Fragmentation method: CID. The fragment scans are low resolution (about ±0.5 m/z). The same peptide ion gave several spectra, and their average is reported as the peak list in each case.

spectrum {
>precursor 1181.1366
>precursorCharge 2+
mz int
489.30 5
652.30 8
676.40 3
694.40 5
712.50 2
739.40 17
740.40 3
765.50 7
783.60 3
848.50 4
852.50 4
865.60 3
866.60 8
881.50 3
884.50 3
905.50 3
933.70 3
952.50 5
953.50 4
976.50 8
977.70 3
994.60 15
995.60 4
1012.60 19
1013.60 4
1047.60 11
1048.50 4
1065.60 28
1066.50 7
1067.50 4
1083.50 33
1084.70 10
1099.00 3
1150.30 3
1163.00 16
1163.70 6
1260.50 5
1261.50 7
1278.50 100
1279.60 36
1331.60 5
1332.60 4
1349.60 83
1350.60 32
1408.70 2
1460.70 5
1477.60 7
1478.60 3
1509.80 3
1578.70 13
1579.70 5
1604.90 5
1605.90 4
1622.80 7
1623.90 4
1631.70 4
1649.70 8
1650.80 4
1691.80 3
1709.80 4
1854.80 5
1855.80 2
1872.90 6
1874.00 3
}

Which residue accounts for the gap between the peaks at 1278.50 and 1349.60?
Gap 71.10: alanine (A), residue mass 71.04.

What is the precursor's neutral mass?
M = (m/z − 1.00728) × 2 = 2360.259 Da.

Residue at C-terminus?
Lysine (K).

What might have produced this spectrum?
1. LLTIASLATQAPNNTLSYGDVAK | very high, 99%

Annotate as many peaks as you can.
489.30 → y5
652.30 → y6
694.40 → b7-H2O
712.50 → b7
739.40 → y7 or y14++
765.50 → b8-H2O
852.50 → y8
866.60 → b9-H2O
884.50 → b9
994.60 → b10-H2O
1012.60 → b10
1013.60 → b10 isotope
1065.60 → b11-H2O
1067.50 → y10
1083.50 → b11
1084.70 → b11 isotope
1260.50 → y12-H2O
1261.50 → y12-NH3
1278.50 → y12
1279.60 → y12 isotope
1331.60 → y13-H2O
1349.60 → y13
1350.60 → y13 isotope
1408.70 → b14
1460.70 → y14-NH3
1477.60 → y14
1478.60 → y14 isotope
1509.80 → b15
1578.70 → y15
1579.70 → y15 isotope
1604.90 → b16-H2O
1622.80 → b16
1623.90 → b16 isotope
1631.70 → y16-H2O
1649.70 → y16
1650.80 → y16 isotope
1691.80 → b17-H2O
1709.80 → b17
1872.90 → b18
1874.00 → b18 isotope

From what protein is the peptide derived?
Eukaryotic translation initiation factor 3 subunit M (eif3m, Q09722), residues 285 to 307.

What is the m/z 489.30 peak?
The peak at m/z 489.30 is y5: the last 5 residues (GDVAK), charge 1+.